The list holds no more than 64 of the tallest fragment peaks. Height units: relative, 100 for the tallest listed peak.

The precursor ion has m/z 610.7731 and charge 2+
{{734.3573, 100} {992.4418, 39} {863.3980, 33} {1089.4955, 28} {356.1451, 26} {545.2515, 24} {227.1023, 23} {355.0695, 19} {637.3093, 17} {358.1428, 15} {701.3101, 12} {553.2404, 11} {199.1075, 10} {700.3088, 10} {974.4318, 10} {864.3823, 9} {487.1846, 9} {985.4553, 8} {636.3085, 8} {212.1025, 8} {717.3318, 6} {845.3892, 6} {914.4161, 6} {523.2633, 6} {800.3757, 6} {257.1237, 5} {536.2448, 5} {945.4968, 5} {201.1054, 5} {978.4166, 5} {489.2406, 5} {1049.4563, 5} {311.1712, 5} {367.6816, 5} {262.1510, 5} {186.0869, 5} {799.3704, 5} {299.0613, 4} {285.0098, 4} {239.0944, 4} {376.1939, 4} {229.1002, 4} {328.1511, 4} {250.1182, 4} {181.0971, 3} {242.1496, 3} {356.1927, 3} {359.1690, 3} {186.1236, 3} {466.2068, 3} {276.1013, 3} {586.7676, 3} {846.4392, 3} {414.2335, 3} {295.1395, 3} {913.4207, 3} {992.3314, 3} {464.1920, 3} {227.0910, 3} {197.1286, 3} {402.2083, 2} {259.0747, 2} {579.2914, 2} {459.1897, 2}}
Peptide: MPEEPNFNSR
Est. probability: 99%
Modifications: none; Elemental formula: C51H77N15O18S; Share of listed intensity explained: 66%; Protein: NADH-quinone oxidoreductase subunit D (nuoD, Q8KEC0); Protein positions: 309-318
Identified fragments:
int PE-CO 199.1075
a_2 201.1054
int PN 212.1025
int PE 227.1023
b_2 229.1002
y_2 262.1510
int PEE 356.1451
b_3 358.1428
y_3-NH3 359.1690
y_6++ 367.6816
y_3 376.1939
a_4 459.1897
b_4 487.1846
y_4 523.2633
y_9-H2O++ 536.2448
y_9++ 545.2515
y_5 637.3093
y_6-NH3 717.3318
y_6 734.3573
y_7-H2O 845.3892
y_7 863.3980
y_8-H2O 974.4318
y_8 992.4418
y_9 1089.4955
Likely interfering peptide: VAANYFSGM[+15.9949]SR, 2+, precursor 609.78. Ions: b_3 242.1496, b_4 356.1927, y_4 466.2068, y_5 553.2404, y_6 700.3088

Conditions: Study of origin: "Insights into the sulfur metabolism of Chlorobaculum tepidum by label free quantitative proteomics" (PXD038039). Biological source: Chlorobaculum tepidum TLS. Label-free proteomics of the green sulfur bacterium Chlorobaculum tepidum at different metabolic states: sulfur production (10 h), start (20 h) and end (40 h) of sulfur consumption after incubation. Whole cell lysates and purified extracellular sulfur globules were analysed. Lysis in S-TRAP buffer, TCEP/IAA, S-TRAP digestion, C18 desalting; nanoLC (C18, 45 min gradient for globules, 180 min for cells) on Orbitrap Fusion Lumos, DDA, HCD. Sample details: material: whole cell lysate; time: 40 hours post incubation. Cleaved with trypsin. Fragmentation was carried out by HCD.